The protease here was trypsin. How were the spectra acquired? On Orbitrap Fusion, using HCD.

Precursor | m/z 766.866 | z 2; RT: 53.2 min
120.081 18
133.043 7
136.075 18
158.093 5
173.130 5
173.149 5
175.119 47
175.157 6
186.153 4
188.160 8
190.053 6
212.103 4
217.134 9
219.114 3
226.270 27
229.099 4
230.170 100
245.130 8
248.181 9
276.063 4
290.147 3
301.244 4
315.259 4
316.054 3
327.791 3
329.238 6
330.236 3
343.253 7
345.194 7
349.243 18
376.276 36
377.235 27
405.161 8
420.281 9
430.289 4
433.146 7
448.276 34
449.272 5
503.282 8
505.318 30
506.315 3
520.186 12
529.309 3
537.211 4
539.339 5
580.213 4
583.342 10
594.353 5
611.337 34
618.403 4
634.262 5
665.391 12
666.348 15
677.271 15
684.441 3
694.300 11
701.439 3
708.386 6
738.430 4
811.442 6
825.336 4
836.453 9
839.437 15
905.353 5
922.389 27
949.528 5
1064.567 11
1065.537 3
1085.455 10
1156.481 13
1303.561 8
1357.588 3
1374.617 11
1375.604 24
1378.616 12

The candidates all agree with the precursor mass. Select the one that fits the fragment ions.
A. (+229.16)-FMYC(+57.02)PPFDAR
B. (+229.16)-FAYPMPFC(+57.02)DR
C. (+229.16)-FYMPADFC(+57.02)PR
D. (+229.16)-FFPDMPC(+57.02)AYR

B ((+229.16)-FAYPMPFC(+57.02)DR). Matching b and y ions: 3 for A, 12 for B, 5 for C and 3 for D.

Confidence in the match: very strong, 99%
Annotated peaks: 230.170 tag ion; 175.119 y1; 448.276 b2; 611.337 b3; 922.389 y7; 377.235 b1; 349.243 a1; 136.075 imm Y; 120.081 imm F; 839.437 b5; 677.271 y5-NH3; 1156.481 y9; 520.186 PFC(+57.02)D internal; 694.300 y5; 583.342 a3; 1085.455 y8; 217.134 PF-CO internal; 420.281 a2; 245.130 PF internal; 405.161 PFC(+57.02) internal; 133.043 imm C(cam); 433.146 y3-NH3; 708.386 b4; 158.093 y1-NH3; 905.353 y7-NH3; 276.063 C(+57.02)D internal; 825.336 y6; 580.213 y4-NH3; 229.099 PM internal; 1065.537 b7-H2O; 290.147 y2